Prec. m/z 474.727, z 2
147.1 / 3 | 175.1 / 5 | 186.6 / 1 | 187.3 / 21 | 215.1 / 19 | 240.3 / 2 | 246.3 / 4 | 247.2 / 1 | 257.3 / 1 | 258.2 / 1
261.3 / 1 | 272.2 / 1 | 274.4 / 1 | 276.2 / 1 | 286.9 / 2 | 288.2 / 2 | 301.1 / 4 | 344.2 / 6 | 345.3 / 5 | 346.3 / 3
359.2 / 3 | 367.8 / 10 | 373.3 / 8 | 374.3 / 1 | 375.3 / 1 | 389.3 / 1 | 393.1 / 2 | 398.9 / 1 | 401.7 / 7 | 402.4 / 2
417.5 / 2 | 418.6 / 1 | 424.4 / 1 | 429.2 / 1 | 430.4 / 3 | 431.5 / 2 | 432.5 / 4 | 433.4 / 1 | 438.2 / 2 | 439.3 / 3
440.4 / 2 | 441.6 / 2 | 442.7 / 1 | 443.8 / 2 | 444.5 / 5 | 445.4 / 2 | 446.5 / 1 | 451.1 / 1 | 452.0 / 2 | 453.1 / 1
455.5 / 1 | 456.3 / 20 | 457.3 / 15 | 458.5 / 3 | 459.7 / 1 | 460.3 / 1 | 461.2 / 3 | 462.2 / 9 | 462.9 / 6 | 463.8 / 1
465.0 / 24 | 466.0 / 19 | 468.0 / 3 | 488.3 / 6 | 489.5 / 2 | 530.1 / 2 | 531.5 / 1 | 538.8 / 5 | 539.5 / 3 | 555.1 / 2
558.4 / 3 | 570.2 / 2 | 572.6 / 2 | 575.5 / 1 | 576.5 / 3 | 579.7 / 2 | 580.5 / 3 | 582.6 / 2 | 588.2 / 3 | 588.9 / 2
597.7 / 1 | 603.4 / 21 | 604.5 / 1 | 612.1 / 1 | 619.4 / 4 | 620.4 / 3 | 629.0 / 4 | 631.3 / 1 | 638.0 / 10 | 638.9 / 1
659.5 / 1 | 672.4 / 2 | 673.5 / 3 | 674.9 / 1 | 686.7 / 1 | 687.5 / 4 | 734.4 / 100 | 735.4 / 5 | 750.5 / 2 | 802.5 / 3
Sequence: TLMDDPTR
Probability: 99%
PTMs: none | Molecular formula: C38H65N11O15S | Monoisotopic mass: 947.4382 Da | Matched intensity: 42% | Cleavages seen: 5 of 7 | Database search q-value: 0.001
Identified fragments: y1+ (175.1), a2+ (187.3), b2+ (215.1), y6++ (367.8), y3+ (373.3), y3+ iso1 (374.3), b4+ (461.2), y4+ (488.3), y5+ (603.4), y5+ iso1 (604.5), y6+ (734.4), y6+ iso1 (735.4)

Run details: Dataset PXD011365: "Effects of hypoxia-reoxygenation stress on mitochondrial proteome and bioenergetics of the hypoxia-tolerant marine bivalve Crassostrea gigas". Sample organism: Magallana gigas. Sample conditions: material: gill mitochondria. The enzyme used for digestion was trypsin. Tandem mass spectra were obtained by CID. Fragment masses are of low resolution, good to about 0.5 m/z.